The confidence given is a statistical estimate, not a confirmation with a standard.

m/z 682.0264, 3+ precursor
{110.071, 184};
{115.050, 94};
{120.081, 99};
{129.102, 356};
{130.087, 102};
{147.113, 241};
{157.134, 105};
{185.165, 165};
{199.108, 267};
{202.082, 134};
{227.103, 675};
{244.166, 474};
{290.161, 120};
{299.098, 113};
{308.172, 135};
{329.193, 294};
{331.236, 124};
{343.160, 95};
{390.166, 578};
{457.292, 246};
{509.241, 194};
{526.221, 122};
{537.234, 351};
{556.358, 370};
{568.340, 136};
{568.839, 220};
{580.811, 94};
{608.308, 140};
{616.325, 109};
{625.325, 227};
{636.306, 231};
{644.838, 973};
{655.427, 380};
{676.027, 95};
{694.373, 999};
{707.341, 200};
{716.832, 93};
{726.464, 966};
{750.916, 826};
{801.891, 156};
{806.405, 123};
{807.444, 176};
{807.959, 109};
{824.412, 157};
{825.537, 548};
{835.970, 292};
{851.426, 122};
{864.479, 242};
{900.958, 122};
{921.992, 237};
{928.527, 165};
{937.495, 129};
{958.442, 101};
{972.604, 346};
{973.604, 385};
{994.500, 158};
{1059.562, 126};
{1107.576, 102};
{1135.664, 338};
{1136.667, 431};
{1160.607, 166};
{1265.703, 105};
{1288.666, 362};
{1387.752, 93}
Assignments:
m/z 147.11: y_1
m/z 244.17: y_2
m/z 994.50: y_9
m/z 1107.58: y_10
m/z 625.33: y_17+++
m/z 308.17: b_3
m/z 824.41: b_8
m/z 937.50: b_9
m/z 801.89: b_15++
m/z 851.43: b_16++
m/z 900.96: b_17++
m/z 129.10: y_1-H2O
m/z 130.09: y_1-NH3
m/z 290.16: b_3-H2O
m/z 806.41: b_8-H2O
m/z 676.03: precursor-H2O+++
m/z 110.07: immonium H
Potential peptides: {"GIHGLSQMLIDEHNGVVPK": "probable"}
Modifications: none; Calculated monoisotopic mass: 2043.0571 Da; Precursor mass error: +0.1 ppm; Bonds covered: 9 of 18; Organism: Cellulophaga lytica; Residues the ladder does not order: G1-I2, G4-M8, D11-G15
Probably mixed in: GGSNGGLLVGATMTQRPDLAK, 3+, precursor 681.69. Ions: b_2 115.05, b_3 202.08, y_3 331.24, y_8 928.53, y_9 1059.56, y_10 1160.61, y_12 1288.67

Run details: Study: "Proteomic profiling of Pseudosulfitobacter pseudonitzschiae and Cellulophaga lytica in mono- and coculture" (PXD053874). The study covers Cellulophaga lytica and Pseudosulfitobacter pseudonitzschiae. Cleavage enzyme: trypsin. Instrument: Orbitrap Exploris 480, HCD.